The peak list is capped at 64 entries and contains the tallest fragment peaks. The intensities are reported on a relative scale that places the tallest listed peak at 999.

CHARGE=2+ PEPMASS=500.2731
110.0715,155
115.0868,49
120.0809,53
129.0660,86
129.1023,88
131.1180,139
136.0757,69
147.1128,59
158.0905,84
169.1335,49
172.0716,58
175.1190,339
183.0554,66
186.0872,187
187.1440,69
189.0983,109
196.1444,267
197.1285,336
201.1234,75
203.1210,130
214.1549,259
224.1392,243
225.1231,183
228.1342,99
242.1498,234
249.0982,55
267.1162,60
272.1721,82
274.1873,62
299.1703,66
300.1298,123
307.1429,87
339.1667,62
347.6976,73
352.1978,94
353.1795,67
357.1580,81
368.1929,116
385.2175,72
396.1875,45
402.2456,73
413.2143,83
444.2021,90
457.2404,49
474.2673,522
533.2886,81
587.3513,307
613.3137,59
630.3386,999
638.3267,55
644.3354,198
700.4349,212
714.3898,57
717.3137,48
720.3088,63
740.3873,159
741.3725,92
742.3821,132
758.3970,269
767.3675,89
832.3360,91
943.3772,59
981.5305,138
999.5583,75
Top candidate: QLQPMQVR
Match confidence: 0.99
Next best: nothing close
Modified residues: none
Chemical formula: C42H74N14O12S
Intensity explained: 38%
Neutral mass: 998.532 Da
Peak annotations: 158.0905 y1-NH3; 175.1190 y1; 214.1549 a2; 224.1392 b2-H2O; 225.1231 b2-NH3; 242.1498 b2; 274.1873 y2; 352.1978 b3-H2O; 353.1795 b3-NH3; 357.1580 internal-QPM; 385.2175 y3-NH3; 402.2456 y3; 533.2886 y4; 613.3137 y5-NH3; 630.3386 y5; 741.3725 y6-NH3; 758.3970 y6

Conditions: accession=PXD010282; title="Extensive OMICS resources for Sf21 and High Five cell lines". Species in the dataset: Spodoptera frugiperda and Trichoplusia ni. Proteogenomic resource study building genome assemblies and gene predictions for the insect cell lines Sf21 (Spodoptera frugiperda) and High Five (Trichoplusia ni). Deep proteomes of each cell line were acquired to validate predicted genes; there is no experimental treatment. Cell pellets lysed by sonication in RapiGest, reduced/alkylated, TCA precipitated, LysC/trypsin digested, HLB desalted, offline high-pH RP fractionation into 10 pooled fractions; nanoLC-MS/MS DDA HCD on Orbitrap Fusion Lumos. The sample: strain: Sf21; material: cells; extract: tryptic peptides, high pH reversed-phase prefractionated; method: MaxQuant Andromeda peak list, HCD FTMS. The protease used was trypsin. Fragment m/z values are singly charged equivalents where a charge could be assigned, and as recorded otherwise.